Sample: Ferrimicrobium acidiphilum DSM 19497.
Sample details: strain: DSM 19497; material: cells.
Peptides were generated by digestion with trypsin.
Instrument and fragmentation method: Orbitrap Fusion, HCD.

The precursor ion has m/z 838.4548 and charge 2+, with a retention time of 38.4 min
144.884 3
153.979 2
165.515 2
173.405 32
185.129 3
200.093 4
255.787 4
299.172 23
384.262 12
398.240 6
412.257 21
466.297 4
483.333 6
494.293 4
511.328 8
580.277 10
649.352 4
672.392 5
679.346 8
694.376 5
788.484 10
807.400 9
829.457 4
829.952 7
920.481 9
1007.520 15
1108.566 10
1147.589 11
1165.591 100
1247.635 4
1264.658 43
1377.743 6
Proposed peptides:
* LANLVGTSLQVNFDGK - high, 99%
Formula: C74H122N20O24
Precursor mass error: +0.6 ppm
Intensity explained: 80%
Backbone bonds with an ion: 10 of 15
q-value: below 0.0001
Source protein: Putative murein peptide carboxypeptidase (ykfA, A0A0D8FSJ0)
Protein's organism: Ferrimicrobium acidiphilum
Order taken from the database: L1-A2, N12-K16
Assigned peaks: 580.28 is y5, 679.35 is y6, 807.40 is y7, 920.48 is y8, 1007.52 is y9, 1108.57 is y10, 1165.59 is y11, 1264.66 is y12, 1377.74 is y13, 185.13 is b2, 299.17 is b3, 412.26 is b4, 511.33 is b5, 1147.59 is y11-H2O, 1247.64 is y12-NH3, 384.26 is a4, 483.33 is a5, 829.46 is parent-H2O^2, 829.95 is parent-NH3^2, 398.24 is int. ANLV